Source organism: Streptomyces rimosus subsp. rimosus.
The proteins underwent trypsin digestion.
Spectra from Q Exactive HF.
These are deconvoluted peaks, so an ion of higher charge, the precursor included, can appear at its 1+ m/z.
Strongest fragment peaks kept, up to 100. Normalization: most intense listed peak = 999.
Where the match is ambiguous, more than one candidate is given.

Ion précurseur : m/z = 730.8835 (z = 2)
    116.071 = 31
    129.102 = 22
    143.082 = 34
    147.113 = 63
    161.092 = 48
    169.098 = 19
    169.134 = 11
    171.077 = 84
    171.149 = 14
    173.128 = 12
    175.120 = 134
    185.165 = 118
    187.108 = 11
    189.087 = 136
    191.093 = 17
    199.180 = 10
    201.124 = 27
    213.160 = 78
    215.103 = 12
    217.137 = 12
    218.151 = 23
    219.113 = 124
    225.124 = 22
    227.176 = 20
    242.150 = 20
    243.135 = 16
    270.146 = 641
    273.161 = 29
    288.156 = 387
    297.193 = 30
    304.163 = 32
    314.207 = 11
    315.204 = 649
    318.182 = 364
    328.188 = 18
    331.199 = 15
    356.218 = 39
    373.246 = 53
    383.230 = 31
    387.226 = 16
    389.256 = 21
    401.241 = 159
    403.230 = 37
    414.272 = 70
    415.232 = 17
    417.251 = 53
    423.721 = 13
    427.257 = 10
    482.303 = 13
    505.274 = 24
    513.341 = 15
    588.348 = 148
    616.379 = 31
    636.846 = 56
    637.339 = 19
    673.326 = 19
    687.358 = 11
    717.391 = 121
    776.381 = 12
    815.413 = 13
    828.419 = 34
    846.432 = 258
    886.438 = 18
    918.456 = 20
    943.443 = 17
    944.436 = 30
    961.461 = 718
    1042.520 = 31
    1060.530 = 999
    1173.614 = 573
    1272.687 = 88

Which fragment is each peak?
{"a2": 161.092, "b2-H2O": 171.077, "internal TV-CO": 173.128, "y1": 175.120, "internal VI-CO": 185.165, "internal VD-CO": 187.108, "b2": 189.087, "internal TV": 201.124, "internal VI": 213.160, "internal VD": 215.103, "b3-H2O": 270.146, "b3": 288.156, "y2": 304.163, "internal TVI": 314.207, "internal IVD": 328.188, "a4": 373.246, "b4-H2O": 383.230, "b4": 401.241, "y3": 403.230, "y7²⁺": 423.721, "internal VIVD": 427.257, "b5-H2O": 482.303, "y5": 588.348, "y11²⁺": 636.846, "y6": 717.391, "y7-H2O": 828.419, "y7": 846.432, "y8-H2O": 943.443, "y8-NH3": 944.436, "y8": 961.461, "y9-H2O": 1042.520, "y9": 1060.530, "y10": 1173.614, "y11": 1272.687}

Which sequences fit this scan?
STVIVDEEGKVER (confidence 99%)

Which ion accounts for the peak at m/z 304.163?
The peak at m/z 304.163 is y2: the last 2 residues (ER), charge 1+.

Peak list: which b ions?
b2, b3 and b4.

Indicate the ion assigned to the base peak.
The peak at m/z 1060.530 is the ion y9, which here means the last 9 residues (VDEEGKVER), charge 1+.